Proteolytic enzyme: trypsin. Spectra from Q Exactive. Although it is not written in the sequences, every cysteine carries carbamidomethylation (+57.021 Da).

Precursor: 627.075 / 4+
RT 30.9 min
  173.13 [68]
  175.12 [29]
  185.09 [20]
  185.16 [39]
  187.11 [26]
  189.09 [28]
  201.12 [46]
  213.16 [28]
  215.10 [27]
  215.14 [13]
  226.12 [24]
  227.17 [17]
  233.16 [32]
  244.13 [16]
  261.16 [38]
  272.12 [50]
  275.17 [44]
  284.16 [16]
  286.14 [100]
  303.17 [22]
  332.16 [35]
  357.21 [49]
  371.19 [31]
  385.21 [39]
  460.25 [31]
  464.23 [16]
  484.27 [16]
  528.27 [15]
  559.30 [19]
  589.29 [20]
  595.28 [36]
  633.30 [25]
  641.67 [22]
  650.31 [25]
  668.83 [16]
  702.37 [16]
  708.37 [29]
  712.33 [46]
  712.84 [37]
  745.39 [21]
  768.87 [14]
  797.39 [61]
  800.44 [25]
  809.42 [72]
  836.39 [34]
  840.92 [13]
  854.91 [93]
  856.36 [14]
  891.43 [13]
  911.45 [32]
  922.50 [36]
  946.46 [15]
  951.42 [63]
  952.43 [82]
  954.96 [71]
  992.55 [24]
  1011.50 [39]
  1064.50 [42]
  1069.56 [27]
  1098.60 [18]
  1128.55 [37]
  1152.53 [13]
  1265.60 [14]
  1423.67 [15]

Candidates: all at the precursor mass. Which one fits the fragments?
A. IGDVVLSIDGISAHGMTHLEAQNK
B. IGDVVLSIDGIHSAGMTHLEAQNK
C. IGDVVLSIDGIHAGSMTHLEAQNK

Option A: IGDVVLSIDGISAHGMTHLEAQNK.

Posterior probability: 99%
Fragment annotation:
y2-NH3: 244.13
y2: 261.16
int. GDV: 272.12
b3: 286.14
a4: 357.21
int. GDVV: 371.19
b4: 385.21
y4: 460.25
b5: 484.27
y5: 589.29
y11(2+): 633.30
y12(2+): 668.83
y6: 702.37
y13(2+): 712.33
y14(2+): 768.87
y15(2+): 797.39
y16(2+): 854.91
y17(2+): 911.45
y18-NH3(2+): 946.46
y18(2+): 954.96
y19(2+): 1011.50
y10: 1128.55
y11: 1265.60
y13: 1423.67
Likely interfering peptide: TSLDWWTTDK, 2+, precursor 626.80. Ions: b2 189.09, y4 464.23, y5 650.31, y6 836.39, y7 951.42, y8 1064.50